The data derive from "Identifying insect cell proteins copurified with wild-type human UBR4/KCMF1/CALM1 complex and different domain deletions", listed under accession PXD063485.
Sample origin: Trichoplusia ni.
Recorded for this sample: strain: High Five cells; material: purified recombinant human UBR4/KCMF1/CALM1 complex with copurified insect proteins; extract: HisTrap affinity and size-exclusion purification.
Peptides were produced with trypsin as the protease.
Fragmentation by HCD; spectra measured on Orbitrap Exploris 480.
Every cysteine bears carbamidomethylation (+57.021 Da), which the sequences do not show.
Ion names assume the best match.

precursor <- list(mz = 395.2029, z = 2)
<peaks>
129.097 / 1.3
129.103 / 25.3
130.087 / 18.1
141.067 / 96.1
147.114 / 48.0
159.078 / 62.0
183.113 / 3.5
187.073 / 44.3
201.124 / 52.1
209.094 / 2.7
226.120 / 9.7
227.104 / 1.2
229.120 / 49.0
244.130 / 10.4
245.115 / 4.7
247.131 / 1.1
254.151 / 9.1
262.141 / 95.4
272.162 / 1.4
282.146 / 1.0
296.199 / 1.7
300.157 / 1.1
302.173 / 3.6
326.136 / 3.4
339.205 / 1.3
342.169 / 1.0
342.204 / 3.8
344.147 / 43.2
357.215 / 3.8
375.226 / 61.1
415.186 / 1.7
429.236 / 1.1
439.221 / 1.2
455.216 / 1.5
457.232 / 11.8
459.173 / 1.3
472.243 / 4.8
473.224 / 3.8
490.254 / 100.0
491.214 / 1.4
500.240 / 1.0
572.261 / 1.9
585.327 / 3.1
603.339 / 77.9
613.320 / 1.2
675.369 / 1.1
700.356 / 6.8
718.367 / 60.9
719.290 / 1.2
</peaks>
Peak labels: 147.11 is y1 +K, 262.14 is y2 +D, 375.23 is y3 +L, 490.25 is y4 +D, 603.34 is y5 +I, 302.17 is y5++, 718.37 is y6 +D, 187.07 is b2 +AD, 300.16 is b3 +I, 415.19 is b4 +D, 129.10 is y1-H2O, 130.09 is y1-NH3, 244.13 is y2-H2O, 245.12 is y2-NH3, 357.22 is y3-H2O, 472.24 is y4-H2O, 473.22 is y4-NH3, 585.33 is y5-H2O, 700.36 is y6-H2O, 282.15 is b3-H2O, 159.08 is a2, 272.16 is a3, 201.12 is internal DI-CO, 229.12 is internal DI, 342.20 is internal IDL, 344.15 is internal DID, 457.23 is internal DIDL
First choice: ADIDLDK (99%)
Modifications: none
Intensity explained: 85%
Bonds covered: 6 of 6
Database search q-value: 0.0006
Residues whose order the peaks leave open: none